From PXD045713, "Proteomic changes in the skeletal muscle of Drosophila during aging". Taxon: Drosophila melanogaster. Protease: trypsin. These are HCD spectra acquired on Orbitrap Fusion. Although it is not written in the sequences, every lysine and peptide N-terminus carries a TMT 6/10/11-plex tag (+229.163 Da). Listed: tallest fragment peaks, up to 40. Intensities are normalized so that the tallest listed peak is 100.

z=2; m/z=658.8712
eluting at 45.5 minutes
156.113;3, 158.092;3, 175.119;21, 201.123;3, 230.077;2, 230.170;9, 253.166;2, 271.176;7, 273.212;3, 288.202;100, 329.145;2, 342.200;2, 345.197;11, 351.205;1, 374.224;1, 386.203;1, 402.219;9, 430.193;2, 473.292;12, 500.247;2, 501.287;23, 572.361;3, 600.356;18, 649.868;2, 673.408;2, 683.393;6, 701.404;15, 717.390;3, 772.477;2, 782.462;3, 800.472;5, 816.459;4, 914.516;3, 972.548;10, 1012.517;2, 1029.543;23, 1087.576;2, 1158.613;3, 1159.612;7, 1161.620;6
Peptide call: DGVVTVNDIR (prob. 99%)
Modified residues: only the fixed ones
Calculated monoisotopic mass: 1315.7299 Da
Mass error: -1.5 ppm
Explained intensity: 91%
Protein's organism: Drosophila melanogaster
Residues whose order the peaks leave open: none
Assignments: 175.119 (y1); 288.202 (y2); 717.390 (y6); 816.459 (y7); 972.548 (y9); 345.197 (b1); 402.219 (b2); 501.287 (b3); 600.356 (b4); 701.404 (b5); 800.472 (b6); 914.516 (b7); 1029.543 (b8); 158.092 (y1-NH3); 271.176 (y2-NH3); 386.203 (y3-NH3); 500.247 (y4-NH3); 683.393 (b5-H2O); 782.462 (b6-H2O); 1012.517 (b8-NH3); 374.224 (a2); 473.292 (a3); 572.361 (a4); 673.408 (a5); 772.477 (a6); 649.868 (parent-H2O++); 201.123 (int(VT)); 230.077 (int(ND)); 329.145 (int(VND)); 430.193 (int(TVND)); 230.170 (tag ion)